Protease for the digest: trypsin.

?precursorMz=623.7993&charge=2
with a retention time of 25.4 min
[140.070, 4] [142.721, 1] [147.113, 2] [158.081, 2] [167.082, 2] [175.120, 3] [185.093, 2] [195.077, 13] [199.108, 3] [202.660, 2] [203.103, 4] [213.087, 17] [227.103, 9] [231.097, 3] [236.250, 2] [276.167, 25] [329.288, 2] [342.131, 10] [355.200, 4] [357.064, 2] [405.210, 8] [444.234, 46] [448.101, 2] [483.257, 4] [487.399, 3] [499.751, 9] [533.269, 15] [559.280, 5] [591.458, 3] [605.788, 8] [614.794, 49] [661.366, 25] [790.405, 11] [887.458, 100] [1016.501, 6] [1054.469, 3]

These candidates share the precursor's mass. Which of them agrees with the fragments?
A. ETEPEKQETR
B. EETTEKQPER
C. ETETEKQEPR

A (ETEPEKQETR).

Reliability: very strong
Peak assignments: y7 at 887.458, p-H2O^2 at 614.794, y7^2 at 444.234, y2 at 276.167, y5 at 661.366, b2-H2O at 213.087, y4 at 533.269, y6 at 790.405, b3-H2O at 342.131, int EP at 227.103, y8-H2O^2 at 499.751, y3 at 405.210, y8 at 1016.501, y9^2 at 559.280, int PEKQ at 483.257, int PEK at 355.200, a2 at 203.103, y1 at 175.120, b2 at 231.097, b9-H2O at 1054.469, int EP-CO at 199.108